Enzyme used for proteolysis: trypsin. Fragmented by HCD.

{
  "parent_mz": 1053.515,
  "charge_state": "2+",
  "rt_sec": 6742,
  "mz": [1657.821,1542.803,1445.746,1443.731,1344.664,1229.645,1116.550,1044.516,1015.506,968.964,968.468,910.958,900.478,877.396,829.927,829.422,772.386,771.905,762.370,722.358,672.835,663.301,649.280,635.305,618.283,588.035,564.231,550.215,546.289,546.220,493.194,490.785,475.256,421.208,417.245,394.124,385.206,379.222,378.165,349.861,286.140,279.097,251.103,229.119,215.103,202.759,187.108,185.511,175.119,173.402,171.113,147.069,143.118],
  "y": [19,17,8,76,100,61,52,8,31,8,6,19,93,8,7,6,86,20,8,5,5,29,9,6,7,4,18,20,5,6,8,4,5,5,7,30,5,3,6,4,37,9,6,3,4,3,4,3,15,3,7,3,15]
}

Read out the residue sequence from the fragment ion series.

Precursor: m/z 1053.515; charge: 2+; neutral mass: 2105.015 Da.

From the C-terminus, the y series, with water plus one proton (19.018) as its origin:
y1 175.119: +156.101 = R
y3 417.245: +242.126 = tentatively E + L/I, or K + N, order unknown
y4 546.289: +129.044 = E
y6 772.386: +226.097 = tentatively E + P, order unknown
y7 900.478: +128.092 = K
y8 1015.506: +115.028 = D
y9 1116.550: +101.044 = T
y10 1229.645: +113.095 = L/I
y11 1344.664: +115.019 = D
y12 1443.731: +99.067 = V
y13 1542.803: +99.072 = V
y14 1657.821: +115.018 = D
From the final y ion to the whole peptide (MH+): 448.20 = residues left unassigned

b ladder as read from the N-terminus, with a proton (1.007) as the base:
b2 171.113: +170.106 = tentatively A + V, or G + L/I, order unknown
b3 286.140: +115.027 = D
b5 564.231: +278.091 = tentatively D + Y, or F + M, or M + M(+15.99), order unknown
b6 663.301: +99.070 = V
b7 762.370: +99.069 = V
b8 877.396: +115.026 = D

Joining the ladders at b 286.140 and y 1657.821: 163.07 = Y

Combined: {170.106}DYDVVDLTDK{226.097}E{242.126}R. These steps give only the mass of each gap. L stands for leucine or isoleucine, which have the same mass.

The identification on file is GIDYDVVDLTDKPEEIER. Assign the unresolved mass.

GI accounts for the 170.106 gap (calc. 170.106).
PE accounts for the 226.097 gap (calc. 226.095).
IE accounts for the 242.126 gap (calc. 242.127).
Calculated mass 2105.016 Da; observed 2105.015 Da.

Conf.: high
Annotation: [(175.119, "y1 +R"), (417.245, "y3 +IE"), (546.289, "y4 +E"), (772.386, "y6 +PE"), (900.478, "y7 +K"), (1015.506, "y8 +D"), (1116.550, "y9 +T"), (1229.645, "y10 +L"), (1344.664, "y11 +D"), (672.835, "y11(2+)"), (1443.731, "y12 +V"), (1542.803, "y13 +V"), (771.905, "y13(2+)"), (1657.821, "y14 +D"), (829.422, "y14(2+)"), (910.958, "y15(2+) +Y"), (968.468, "y16(2+) +D"), (171.113, "b2 +GI"), (286.140, "b3 +D"), (564.231, "b5 +YD"), (663.301, "b6 +V"), (762.370, "b7 +V"), (877.396, "b8 +D"), (546.220, "b5-18"), (143.118, "a2"), (635.305, "a6"), (1044.516, "precursor-18(2+)"), (187.108, "internal DV-28"), (215.103, "internal DV"), (229.119, "internal ID"), (251.103, "internal DY-28"), (279.097, "internal DY"), (378.165, "internal YDV"), (394.124, "internal DYD"), (493.194, "internal DYDV"), (829.927, "y14(2+) 13C"), (968.964, "y16(2+) 13C")]